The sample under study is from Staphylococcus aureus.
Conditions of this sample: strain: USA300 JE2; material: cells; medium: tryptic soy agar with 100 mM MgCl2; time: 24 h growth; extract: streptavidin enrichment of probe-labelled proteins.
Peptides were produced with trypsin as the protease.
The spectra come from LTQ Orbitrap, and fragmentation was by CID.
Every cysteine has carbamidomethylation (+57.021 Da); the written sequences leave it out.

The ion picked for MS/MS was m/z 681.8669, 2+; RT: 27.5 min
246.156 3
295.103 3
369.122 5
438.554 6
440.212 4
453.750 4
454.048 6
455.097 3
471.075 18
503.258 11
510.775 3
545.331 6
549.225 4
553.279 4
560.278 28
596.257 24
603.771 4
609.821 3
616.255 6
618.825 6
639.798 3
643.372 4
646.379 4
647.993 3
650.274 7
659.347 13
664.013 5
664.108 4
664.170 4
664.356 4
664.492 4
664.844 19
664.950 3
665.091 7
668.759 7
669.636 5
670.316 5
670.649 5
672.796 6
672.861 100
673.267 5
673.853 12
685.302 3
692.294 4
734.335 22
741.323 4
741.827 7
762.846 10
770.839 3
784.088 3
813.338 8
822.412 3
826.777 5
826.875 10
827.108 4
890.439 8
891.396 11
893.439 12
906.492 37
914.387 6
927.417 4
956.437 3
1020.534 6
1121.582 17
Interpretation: QITNPYTGEVIK - probable, 90%
PTMs: none
Elemental formula: C61H99N15O20
Monoisotopic mass: 1361.7191 Da
Precursor error: +0.1 ppm
Intensity explained: 32%
Cleavages seen: 5 of 11
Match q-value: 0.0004
Source protein: Uncharacterized protein SAV1409 (SAV1409, Q99U78)
Residues: 124-135
Protein's organism: Staphylococcus aureus
Residues the ladder does not order: Q1-I2, P5-Y6, G8-K12
Assigned peaks: 545.331: y5, 646.379: y6, 906.492: y8, 453.750: y8²⁺, 1020.534: y9, 510.775: y9²⁺, 1121.582: y10, 440.212: b4-NH3, 672.861: prec-H2O²⁺